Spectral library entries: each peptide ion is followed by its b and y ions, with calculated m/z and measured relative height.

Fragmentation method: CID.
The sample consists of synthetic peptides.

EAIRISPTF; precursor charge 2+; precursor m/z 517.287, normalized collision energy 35
166.086 626 y1
201.087 21 b2
267.134 83 y2
314.171 19 b3
364.187 999 y3
384.224 36 b7++
417.248 59 y7++
434.748 775 b8++
451.219 293 y4
470.272 71 b4
564.303 67 y5
583.356 119 b5
670.388 393 b6
720.404 97 y6
767.441 23 b7
833.488 76 y7
868.489 539 b8
904.525 4 y8

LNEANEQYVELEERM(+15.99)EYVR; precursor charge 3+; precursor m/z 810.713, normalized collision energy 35
228.134 61 b2
274.187 4 y2
357.168 310 y5++
357.177 310 b3
428.214 160 b4
435.219 57 y6++
437.251 75 y3
499.740 149 y7++
542.257 121 b5
564.261 176 y8++
566.293 60 y4
620.803 242 y9++
671.299 136 b6
685.324 773 y10++
713.329 52 y5
734.859 425 y11++
799.358 999 b7
816.390 371 y12++
859.405 68 b14++
869.430 76 y6
932.923 38 b15++
1061.490 60 b9
1127.515 32 y8
1128.510 162 b18++
1190.532 34 b10
1240.599 18 y9
1303.616 21 b11
1369.642 5 y10
1561.702 3 b13

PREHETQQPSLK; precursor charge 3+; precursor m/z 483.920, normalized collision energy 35
147.113 72 y1
192.106 2 b3++
222.644 7 y4++
254.161 80 b2
260.635 335 b4++
325.156 859 b5++
347.229 57 y3
350.703 22 y6++
375.680 688 b6++
383.204 89 b3
401.227 125 y7++
439.709 504 b7++
444.282 999 y4
465.748 178 y8++
503.739 484 b8++
520.263 840 b4
534.278 42 y9++
552.265 60 b9++
572.340 268 y5
595.781 266 b10++
598.799 56 y10++
649.305 234 b5
652.323 447 b11++
676.849 52 y11++
700.399 383 y6
750.353 67 b6
801.446 466 y7
878.411 59 b7
930.489 82 y8
1006.470 56 b8
1190.555 1 b10

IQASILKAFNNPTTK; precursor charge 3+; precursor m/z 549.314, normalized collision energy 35
175.108 1 y3++
242.150 81 b2
248.160 1 y2
313.187 15 b3
337.677 1 y6++
349.208 1 y3
377.745 1 b7++
400.219 4 b4
411.211 2 y7++
413.263 2 b8++
446.261 20 y4
486.797 2 b9++
510.777 10 y9++
513.303 7 b5
543.819 29 b10++
560.304 6 y5
567.319 25 y10++
600.840 16 b11++
623.861 21 y11++
626.387 4 b6
667.377 142 y12++
674.347 11 y6
702.896 999 y13++
750.414 2 b14++
754.482 2 b7
766.925 118 y14++
821.415 8 y7
825.519 1 b8
892.452 10 y8
972.588 1 b9
1020.547 2 y9
1086.631 1 b10
1133.631 1 y10

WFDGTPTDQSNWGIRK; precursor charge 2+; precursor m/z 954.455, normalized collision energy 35
303.214 25 y2
334.155 16 b2
416.298 10 y3
449.182 22 b3
473.319 62 y4
494.770 11 y8++
506.203 7 b4
552.283 10 y9++
602.807 5 y10++
607.251 68 b5
651.333 238 y11++
659.399 72 y5
701.857 25 y12++
704.304 6 b6
730.368 490 y13++
773.442 57 y6
787.882 233 y14++
805.352 9 b7
860.474 139 y7
861.416 91 y15++
881.403 55 b15++
920.378 201 b8
988.532 593 y8
1048.437 13 b9
1103.559 78 y9
1135.469 5 b10
1204.607 42 y10
1249.512 18 b11
1301.660 999 y11
1402.707 32 y12
1435.591 22 b12
1459.729 67 y13
1492.613 4 b13
1574.756 59 y14
1605.697 14 b14
1721.824 2 y15
1761.798 5 b15

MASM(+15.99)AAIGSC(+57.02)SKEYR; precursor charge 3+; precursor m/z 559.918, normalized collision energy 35
169.595 1 y2++
175.119 43 y1
203.085 60 b2
234.116 9 y3++
290.117 22 b3
298.164 1 y4++
338.182 104 y2
341.680 2 y5++
421.695 11 y6++
437.152 14 b4
465.211 70 y7++
467.225 17 y3
493.722 113 y8++
508.189 32 b5
550.264 230 y9++
579.227 19 b6
585.782 224 y10++
595.320 9 y4
606.265 8 b12++
621.301 164 y11++
670.786 59 b13++
682.352 10 y5
692.311 33 b7
694.818 141 y12++
738.334 999 y13++
749.332 8 b8
752.317 14 b14++
773.853 443 y14++
836.364 2 b9
842.383 3 y6
929.415 2 y7
986.436 12 y8
996.395 1 b10
1083.427 1 b11
1099.520 7 y9
1170.557 2 y10
1241.594 1 y11

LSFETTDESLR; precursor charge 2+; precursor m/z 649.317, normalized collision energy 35
175.119 1 y1
201.123 41 b2
288.203 45 y2
310.156 3 y5++
348.192 25 b3
360.680 3 y6++
375.235 156 y3
411.204 12 y7++
475.725 6 y8++
477.234 203 b4
504.278 172 y4
549.259 744 y9++
578.282 92 b5
592.775 56 y10++
619.305 310 y5
679.330 29 b6
720.352 549 y6
794.357 64 b7
821.400 999 y7
923.399 42 b8
950.443 409 y8
1010.431 15 b9
1097.511 300 y9
1123.515 19 b10
1184.543 81 y10

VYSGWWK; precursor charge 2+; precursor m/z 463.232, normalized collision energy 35
147.113 4 y1
263.139 284 b2
288.650 2 y4++
332.166 4 y5++
333.192 10 y2
350.171 44 b3
407.193 5 b4
413.698 8 y6++
519.271 7 y3
576.293 46 y4
593.272 7 b5
663.325 999 y5
779.351 13 b6
826.388 70 y6

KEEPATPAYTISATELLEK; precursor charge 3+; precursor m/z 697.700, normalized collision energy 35
258.145 58 b2
276.155 110 y2
316.187 5 y5++
366.711 6 y6++
377.193 8 b7++
387.187 34 b3
389.239 144 y3
402.229 9 y7++
412.711 16 b8++
445.745 25 y8++
484.240 21 b4
494.243 102 b9++
502.287 207 y9++
502.324 207 y4
544.767 247 b10++
555.277 32 b5
601.309 835 b11++
631.366 214 y5
634.343 57 y11++
644.825 573 b12++
656.325 226 b6
669.861 25 y12++
680.343 428 b13++
718.388 108 y13++
730.867 211 b14++
732.414 441 y6
753.378 12 b7
768.911 10 y14++
795.388 161 b15++
803.451 329 y7
804.430 153 y15++
824.415 70 b8
851.930 314 b16++
852.956 129 y16++
890.483 999 y8
908.472 611 b17++
972.994 409 b18++
981.999 28 y18++
987.478 58 b9
1003.567 91 y9
1088.526 117 b10
1104.615 38 y10
1201.610 27 b11
1267.678 15 y11
1288.642 3 b12
1338.715 1 y12
1435.768 5 y13